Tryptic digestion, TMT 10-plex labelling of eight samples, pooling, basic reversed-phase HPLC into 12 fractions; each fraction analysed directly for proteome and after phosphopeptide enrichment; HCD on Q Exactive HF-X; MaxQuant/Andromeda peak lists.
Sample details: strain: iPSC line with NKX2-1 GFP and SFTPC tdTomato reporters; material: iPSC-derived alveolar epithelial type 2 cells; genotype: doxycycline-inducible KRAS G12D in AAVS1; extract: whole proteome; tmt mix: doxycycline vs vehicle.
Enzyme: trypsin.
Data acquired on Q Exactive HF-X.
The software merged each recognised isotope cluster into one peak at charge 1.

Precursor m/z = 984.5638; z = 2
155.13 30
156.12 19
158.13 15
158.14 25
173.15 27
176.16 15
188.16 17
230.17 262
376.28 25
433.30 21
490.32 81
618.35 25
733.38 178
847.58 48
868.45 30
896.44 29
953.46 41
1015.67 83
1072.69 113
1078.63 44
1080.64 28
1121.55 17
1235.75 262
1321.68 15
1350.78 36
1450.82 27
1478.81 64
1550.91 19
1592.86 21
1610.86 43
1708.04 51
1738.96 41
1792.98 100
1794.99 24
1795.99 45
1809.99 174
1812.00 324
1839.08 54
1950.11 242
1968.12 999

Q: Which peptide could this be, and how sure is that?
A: {"EMK[TMT6plex]DYGPAK[TMT6plex]GGK[TMT6plex]": "near certain, 99%"}

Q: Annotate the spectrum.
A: 376.28 -> y1, 433.30 -> y2, 490.32 -> y3, 847.58 -> y4, 1015.67 -> y6, 1072.69 -> y7, 1235.75 -> y8, 1350.78 -> y9, 1708.04 -> y10, 1839.08 -> y11, 618.35 -> b3, 733.38 -> b4, 896.44 -> b5, 953.46 -> b6, 1121.55 -> b8, 1478.81 -> b9, 1592.86 -> b11, 868.45 -> a5, 1450.82 -> a9, 1968.12 -> precursor, 230.17 -> cleaved tag

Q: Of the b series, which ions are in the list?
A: b3, b4, b5, b6, b8, b9 and b11.

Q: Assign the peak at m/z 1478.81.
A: The ion b9 gives the peak at m/z 1478.81; it corresponds to the first 9 residues (EMKDYGPAK), charge 1+.

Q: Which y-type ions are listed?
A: y1, y2, y3, y4, y6, y7, y8, y9, y10 and y11.

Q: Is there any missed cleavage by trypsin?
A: 2 altogether: after K3 and K9.